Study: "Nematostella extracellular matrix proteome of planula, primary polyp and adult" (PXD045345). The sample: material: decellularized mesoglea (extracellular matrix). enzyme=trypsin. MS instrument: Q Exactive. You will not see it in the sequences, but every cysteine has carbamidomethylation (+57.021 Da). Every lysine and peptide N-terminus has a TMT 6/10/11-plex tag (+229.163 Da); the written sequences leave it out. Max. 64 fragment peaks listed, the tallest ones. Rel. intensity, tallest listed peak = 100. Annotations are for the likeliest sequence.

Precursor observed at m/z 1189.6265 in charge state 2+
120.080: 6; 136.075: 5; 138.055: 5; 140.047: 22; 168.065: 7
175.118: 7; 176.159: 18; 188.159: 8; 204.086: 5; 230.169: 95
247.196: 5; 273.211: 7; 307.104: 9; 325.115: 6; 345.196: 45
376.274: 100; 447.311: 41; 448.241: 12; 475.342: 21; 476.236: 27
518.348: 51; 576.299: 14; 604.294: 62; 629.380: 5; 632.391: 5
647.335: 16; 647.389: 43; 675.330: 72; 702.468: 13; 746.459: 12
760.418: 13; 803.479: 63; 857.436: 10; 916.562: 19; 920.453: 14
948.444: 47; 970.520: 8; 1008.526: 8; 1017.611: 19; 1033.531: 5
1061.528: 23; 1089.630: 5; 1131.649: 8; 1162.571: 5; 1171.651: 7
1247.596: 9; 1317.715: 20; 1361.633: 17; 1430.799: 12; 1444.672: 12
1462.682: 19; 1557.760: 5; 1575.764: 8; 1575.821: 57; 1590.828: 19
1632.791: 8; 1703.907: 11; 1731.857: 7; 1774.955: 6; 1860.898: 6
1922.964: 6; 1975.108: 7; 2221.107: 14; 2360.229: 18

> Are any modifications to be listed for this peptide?
No, there is none to report.

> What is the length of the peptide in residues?
Residues: 18.

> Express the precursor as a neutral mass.
Computed: 2377.238 Da. Method: (m/z − 1.00728) × 2.

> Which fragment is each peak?
y1 +K (376.274), y2 +A (447.311), y3 +A (518.348), y4 +E (647.389), y5 +V (746.459), y6 +G (803.479), y7 +I (916.562), y8 +T (1017.611), y9 +N (1131.649), y11 +EG (1317.715), y12 +L (1430.799), y13 +C (1590.828), y14 +L (1703.907), y15 +A (1774.955), b1 +D (345.196), b2 +M (476.236), b3 +Q (604.294), b4 +A (675.330), b6 +LC (948.444), b7 +L (1061.528), b9 +EG (1247.596), b10 +N (1361.633), b11 +T (1462.682), b12 +I (1575.764), b13 +G (1632.791), b14 +V (1731.857), b15 +E (1860.898), y4-18 (629.380), y10-17 (1171.651), y17-18^2+ (1008.526), b11-18 (1444.672), b12-18 (1557.760), a2 (448.241), a3 (576.299), a4 (647.335), a6 (920.453), a7 (1033.531), tag ion (230.169)

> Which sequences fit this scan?
DMQALCLEGNTIGVEAAK
Confidence: secure
Other candidates: -

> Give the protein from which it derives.
Ran GTPase-activating protein 1 (NEMVEDRAFT_v1g218953, A7SXB3), residues 53 to 70.

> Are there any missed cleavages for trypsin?
The peptide contains none.